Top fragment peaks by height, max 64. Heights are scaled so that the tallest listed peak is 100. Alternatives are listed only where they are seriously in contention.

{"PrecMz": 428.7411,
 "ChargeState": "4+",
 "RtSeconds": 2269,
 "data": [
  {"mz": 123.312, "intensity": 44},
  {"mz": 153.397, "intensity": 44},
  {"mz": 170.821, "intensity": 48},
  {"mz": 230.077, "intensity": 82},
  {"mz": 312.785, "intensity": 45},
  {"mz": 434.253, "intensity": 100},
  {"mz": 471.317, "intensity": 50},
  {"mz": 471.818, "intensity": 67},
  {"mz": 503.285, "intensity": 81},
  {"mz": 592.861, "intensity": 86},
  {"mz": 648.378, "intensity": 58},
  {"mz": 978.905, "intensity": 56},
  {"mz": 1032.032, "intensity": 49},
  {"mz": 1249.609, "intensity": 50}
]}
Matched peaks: 471.317 [y9(2+)], 592.861 [y11(2+)], 230.077 [b2], 648.378 [y12-NH3(2+)]
Matches:
  DNVAQNEVAKKRVAVA, uncertain

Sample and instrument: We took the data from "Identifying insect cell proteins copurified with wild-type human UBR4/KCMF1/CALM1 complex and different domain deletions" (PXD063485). Sample from Trichoplusia ni. Conditions of this sample: strain: High Five cells; material: purified recombinant human UBR4/KCMF1/CALM1 complex with copurified insect proteins; extract: HisTrap affinity and size-exclusion purification. Cleaved with Asp-N. Setup: Orbitrap Exploris 480, HCD.